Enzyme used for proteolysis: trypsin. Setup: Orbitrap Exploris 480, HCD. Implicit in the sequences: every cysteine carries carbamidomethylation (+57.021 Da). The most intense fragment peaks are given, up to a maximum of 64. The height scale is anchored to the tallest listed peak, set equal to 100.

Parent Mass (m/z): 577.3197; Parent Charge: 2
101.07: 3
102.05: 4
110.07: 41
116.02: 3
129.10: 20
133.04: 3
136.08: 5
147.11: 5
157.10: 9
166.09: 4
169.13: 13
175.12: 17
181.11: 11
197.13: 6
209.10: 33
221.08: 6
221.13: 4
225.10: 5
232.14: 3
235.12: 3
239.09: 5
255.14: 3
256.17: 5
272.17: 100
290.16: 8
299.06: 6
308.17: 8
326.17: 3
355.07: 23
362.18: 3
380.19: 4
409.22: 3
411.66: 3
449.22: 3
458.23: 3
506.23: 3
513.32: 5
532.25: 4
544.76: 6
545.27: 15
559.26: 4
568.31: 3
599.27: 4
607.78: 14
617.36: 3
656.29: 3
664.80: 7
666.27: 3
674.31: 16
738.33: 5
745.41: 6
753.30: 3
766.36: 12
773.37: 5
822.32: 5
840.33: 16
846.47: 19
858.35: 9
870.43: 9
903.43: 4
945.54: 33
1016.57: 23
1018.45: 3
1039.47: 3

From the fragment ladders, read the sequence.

Since the precursor at m/z 577.3197 has charge 2+, its neutral mass is 1152.625 Da.

Reading the y ions from the C-terminus, with water plus a proton (19.018) as the start:
y1 175.12: +156.10 = R
y? 617.36: +442.24 = a gap, not read here
y? 745.41: +128.05 = Q
y? 846.47: +101.06 = T
y? 945.54: +99.07 = V
y? 1016.57: +71.03 = A
Remainder from the last y ion to MH+: 137.06 = H

Reading from the N-terminal end, the b series starts at a proton (1.007):
b2 209.10: +208.09 = a mass that would fit A + H
b3 308.17: +99.07 = V
b4 409.22: +101.05 = T

That gives HAVTQ{442.24}R; these steps do not settle the rest.

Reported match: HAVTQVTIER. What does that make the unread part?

VTIE accounts for the 442.24 gap (calc. 442.243).
The peptide's calculated mass is 1152.625 Da.

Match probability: 0.99
Annotation:
101.07	imm. Q
102.05	imm. E
110.07	imm. H
175.12	y1
181.11	a2
209.10	b2
290.16	b3-H2O
308.17	b3
409.22	b4
568.31	p-H2O²⁺
617.36	y5
745.41	y6
846.47	y7
945.54	y8
1016.57	y9
Likely interfering peptide: EIHGSCSSPVESADPR (3+), giving y2 272.17, b3 380.19, y5 545.27, y6 674.31, y7 773.37, y8 870.43